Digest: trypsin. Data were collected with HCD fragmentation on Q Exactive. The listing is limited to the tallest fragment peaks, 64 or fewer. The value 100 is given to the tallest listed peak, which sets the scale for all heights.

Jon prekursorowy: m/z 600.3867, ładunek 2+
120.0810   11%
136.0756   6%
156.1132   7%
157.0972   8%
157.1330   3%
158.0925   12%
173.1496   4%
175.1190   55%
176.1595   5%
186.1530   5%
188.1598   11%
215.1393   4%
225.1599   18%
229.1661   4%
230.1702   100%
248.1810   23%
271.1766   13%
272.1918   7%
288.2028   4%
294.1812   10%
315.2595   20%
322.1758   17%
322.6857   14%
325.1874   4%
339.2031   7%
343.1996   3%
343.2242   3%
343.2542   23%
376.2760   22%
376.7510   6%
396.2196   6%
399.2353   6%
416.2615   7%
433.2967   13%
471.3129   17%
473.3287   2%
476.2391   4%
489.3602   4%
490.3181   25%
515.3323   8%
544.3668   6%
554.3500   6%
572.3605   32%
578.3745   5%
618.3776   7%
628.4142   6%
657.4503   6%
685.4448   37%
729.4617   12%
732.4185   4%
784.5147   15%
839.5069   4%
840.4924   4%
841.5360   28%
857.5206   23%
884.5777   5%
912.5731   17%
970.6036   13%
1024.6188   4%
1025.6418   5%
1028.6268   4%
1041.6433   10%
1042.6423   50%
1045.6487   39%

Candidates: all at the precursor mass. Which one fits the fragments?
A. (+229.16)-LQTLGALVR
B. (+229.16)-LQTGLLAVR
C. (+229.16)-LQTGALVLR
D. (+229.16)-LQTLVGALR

D, sequence (+229.16)-LQTLVGALR. How many b and y ions does each candidate match? 10 for A, 8 for B, 10 for C and 14 for D.

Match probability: 0.99
Annotated peaks: y1 (175.1190), y2 (288.2028), y4 (416.2615), y5 (515.3323), y6 (628.4142), y7 (729.4617), y8 (857.5206), b1 (343.2542), b2 (471.3129), b3 (572.3605), b4 (685.4448), b5 (784.5147), b6 (841.5360), b7 (912.5731), y1-17 (158.0925), y2-17 (271.1766), y4-17 (399.2353), y8-18 (839.5069), y8-17 (840.4924), b3-18 (554.3500), a1 (315.2595), a3 (544.3668), a4 (657.4503), a7 (884.5777), internal VG (157.0972), internal TL (215.1393), internal QTL-18 (325.1874), internal QTL (343.1996), tag ion (230.1702)